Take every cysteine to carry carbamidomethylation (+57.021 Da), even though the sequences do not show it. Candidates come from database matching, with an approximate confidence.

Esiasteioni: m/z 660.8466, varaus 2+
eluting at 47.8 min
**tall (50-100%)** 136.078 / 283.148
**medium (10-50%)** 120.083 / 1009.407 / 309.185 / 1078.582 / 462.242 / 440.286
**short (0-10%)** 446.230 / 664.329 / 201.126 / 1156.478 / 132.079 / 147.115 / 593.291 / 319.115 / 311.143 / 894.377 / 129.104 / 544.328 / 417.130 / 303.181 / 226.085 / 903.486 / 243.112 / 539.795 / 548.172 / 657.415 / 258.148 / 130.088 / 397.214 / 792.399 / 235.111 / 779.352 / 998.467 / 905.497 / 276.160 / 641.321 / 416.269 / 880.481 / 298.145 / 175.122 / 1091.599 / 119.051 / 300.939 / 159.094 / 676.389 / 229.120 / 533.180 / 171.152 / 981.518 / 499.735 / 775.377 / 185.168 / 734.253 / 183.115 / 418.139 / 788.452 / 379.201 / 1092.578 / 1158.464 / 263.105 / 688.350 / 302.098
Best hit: NQPTGFGFVTPR, probability 90%
Modified residues: none | Molecular formula: C60H89N17O17 | Monoisotopic mass: 1319.6622 Da | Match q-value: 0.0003 | Species: Carnobacterium divergens | Observed mass: 1319.679 Da | Stretches of unproven order: N1-Q2, P3-T4, G5-F6, G7-P11
Peak annotations: {"F immonium": 120.083, "y1": 175.122, "b2-NH3": 226.085, "b2": 243.112, "y10++": 539.795, "y6": 676.389, "y8": 880.481, "y10": 1078.582}

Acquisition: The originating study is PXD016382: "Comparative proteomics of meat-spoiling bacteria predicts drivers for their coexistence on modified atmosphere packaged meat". Recorded for this sample: material: bacterial cells; medium: meat simulation medium; time: exponential growth phase. Peptides were generated by digestion with trypsin. The instrument was Q Exactive HF-X, and the fragmentation method was HCD.